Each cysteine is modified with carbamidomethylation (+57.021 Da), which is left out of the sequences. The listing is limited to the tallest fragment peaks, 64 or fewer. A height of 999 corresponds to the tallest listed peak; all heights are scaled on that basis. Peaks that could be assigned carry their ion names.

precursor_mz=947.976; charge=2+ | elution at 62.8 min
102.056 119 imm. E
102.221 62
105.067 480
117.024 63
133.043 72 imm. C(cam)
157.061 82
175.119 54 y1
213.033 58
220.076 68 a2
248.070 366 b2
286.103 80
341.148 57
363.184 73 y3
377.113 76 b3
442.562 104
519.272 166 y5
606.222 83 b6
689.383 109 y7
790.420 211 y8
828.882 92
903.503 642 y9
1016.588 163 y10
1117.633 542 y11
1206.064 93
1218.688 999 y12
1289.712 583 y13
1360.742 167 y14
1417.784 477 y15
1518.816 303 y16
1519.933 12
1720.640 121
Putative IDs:
* SCETGAATTIITGLGVGMR | 99%
Calculated mass: 1893.9288 Da | Backbone bonds with an ion: 14 of 18 | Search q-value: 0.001 | Protein: Putative K(+)-stimulated pyrophosphate-energized sodium pump (hppA, A0AA87NN75) | Position in protein: 377-395 | Measured neutral mass: 1893.937 Da | Peptide ends: one end was not made by the enzyme | Residues whose order the peaks leave open: S1-C2, G13-L14, G15-V16, G17-M18

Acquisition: Peptides were produced with trypsin as the protease. Data acquired on Q Exactive.